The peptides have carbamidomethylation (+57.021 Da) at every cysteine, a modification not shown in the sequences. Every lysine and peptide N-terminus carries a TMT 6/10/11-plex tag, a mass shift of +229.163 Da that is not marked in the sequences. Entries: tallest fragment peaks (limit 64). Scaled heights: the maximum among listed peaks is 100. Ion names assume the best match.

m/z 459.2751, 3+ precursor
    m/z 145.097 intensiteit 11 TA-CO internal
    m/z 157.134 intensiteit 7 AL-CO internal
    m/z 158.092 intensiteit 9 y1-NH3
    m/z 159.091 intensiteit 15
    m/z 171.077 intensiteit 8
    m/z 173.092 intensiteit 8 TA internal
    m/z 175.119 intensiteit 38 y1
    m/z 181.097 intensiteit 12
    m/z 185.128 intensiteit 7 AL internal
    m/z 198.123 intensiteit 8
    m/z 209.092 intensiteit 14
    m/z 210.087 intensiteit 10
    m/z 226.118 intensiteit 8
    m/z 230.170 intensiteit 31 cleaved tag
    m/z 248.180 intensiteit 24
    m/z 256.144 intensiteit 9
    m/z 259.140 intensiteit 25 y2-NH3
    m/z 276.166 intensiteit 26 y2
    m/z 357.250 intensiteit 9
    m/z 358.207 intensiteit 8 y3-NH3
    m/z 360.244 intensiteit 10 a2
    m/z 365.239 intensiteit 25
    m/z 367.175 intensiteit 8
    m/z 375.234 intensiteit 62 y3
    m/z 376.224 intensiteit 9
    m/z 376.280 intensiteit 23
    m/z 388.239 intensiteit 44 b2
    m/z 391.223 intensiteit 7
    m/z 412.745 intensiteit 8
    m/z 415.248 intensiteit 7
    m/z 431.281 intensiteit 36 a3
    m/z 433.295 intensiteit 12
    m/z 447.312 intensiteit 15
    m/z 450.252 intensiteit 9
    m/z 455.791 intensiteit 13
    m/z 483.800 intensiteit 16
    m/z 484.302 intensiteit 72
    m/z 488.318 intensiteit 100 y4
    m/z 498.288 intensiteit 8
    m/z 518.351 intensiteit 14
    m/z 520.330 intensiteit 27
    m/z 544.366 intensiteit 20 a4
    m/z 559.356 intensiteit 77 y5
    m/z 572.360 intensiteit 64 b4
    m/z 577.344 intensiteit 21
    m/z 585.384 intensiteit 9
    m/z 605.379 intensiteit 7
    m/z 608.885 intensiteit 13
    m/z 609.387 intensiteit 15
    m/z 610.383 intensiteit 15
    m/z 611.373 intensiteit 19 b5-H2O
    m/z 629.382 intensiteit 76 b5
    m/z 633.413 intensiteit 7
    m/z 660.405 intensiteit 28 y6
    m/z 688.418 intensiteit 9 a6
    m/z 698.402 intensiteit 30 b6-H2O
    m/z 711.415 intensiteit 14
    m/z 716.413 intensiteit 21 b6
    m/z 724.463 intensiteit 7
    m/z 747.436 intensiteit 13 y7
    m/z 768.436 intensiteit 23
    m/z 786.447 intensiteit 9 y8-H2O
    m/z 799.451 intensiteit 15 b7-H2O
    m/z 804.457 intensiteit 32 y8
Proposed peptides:
1. GTALGSTALVTR, probability 99%
Mods: only the fixed ones
Formula: C56[13C]4H107N16[15N]O19
Monoisotopic mass: 1374.8034 Da
Precursor mass error: +0.1 ppm
Share of listed intensity explained: 61%
Bond coverage: 9 of 11
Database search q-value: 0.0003
Order not fixed by the main ion series: G1-T2, A3-L4

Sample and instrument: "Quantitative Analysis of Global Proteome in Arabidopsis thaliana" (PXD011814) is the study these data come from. The sample originates from Arabidopsis thaliana. Sample details: material: seedling. Enzyme used for proteolysis: trypsin. Fragmentation was carried out by HCD, with Q Exactive as the instrument.